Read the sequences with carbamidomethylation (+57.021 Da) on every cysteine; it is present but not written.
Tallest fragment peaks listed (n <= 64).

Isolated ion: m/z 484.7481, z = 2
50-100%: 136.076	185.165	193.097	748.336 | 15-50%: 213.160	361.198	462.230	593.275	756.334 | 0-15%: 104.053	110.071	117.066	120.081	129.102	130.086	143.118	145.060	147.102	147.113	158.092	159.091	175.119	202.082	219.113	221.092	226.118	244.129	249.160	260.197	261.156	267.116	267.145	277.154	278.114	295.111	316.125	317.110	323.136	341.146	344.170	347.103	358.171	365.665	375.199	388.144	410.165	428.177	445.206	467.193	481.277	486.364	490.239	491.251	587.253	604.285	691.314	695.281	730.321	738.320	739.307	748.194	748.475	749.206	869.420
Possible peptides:
1) VLYMSNNK, 99%
PTMs: none | Molecular formula: C42H69N11O13S | Calculated mass: 967.4797 Da | Error: +2.0 ppm | Intensity explained: 55% | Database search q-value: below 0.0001 | From protein: Dynein axonemal light chain 1 (LC1, Q9XHH2) | Residues: 119-126 | Taxon: Chlamydomonas reinhardtii | Observed mass: 967.482 Da | Residues the ladder does not order: none
Fragment matches: 147.11: y1; 261.16: y2; 375.20: y3; 462.23: y4; 593.28: y5; 756.33: y6; 869.42: y7; 213.16: b2; 129.10: y1-18; 130.09: y1-17; 244.13: y2-17; 358.17: y3-17; 445.21: y4-17; 738.32: y6-18; 739.31: y6-17; 691.31: b6-17; 185.17: a2; 202.08: int. SN; 249.16: int. LY-28; 267.12: int. YM-28; 277.15: int. LY; 295.11: int. YM; 316.13: int. SNN; 104.05: imm(M); 136.08: imm(Y)

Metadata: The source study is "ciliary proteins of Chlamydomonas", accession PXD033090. The sample derives from Chlamydomonas reinhardtii. Recorded for this sample: strain: 21gr (CC-1690, mt+); genotype: wild type; material: cilia. The proteins underwent trypsin digestion. Recorded with HCD fragmentation (instrument: Q Exactive HF).